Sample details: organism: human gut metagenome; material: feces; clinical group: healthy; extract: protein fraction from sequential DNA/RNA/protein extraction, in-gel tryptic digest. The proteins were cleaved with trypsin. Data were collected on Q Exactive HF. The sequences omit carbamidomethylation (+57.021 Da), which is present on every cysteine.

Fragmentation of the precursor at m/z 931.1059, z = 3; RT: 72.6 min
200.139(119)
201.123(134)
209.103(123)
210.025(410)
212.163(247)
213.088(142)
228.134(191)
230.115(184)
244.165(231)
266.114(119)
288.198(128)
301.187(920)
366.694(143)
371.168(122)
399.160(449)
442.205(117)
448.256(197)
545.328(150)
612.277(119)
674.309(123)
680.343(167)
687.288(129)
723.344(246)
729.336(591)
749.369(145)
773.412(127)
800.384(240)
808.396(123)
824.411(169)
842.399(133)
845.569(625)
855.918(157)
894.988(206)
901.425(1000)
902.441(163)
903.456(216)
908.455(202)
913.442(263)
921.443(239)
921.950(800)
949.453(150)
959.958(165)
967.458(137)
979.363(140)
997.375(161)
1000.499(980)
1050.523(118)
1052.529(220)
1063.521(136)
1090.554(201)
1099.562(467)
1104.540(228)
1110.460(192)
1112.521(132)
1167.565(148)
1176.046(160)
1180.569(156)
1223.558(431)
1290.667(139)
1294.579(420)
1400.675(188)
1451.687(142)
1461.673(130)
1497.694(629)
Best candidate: SFYHTCGGSLIAPDWVVTAGHCISR (90%)
Monoisotopic mass: 2790.3006 Da; Error: -1.7 ppm; Share of listed intensity explained: 32%; Backbone bonds with an ion: 10 of 24; Measured neutral mass: 2790.296 Da; Peptide ends: one end was not made by the enzyme
Fragment assignments: y8-18^2 442.205; b11^2 612.277; y6 729.336; y13^2 749.369; y7 800.384; y8 901.425; b9-18 979.363; b9 997.375; y9 1000.499; y10 1099.562; b10 1110.460; b11 1223.558; b12 1294.579; y12 1400.675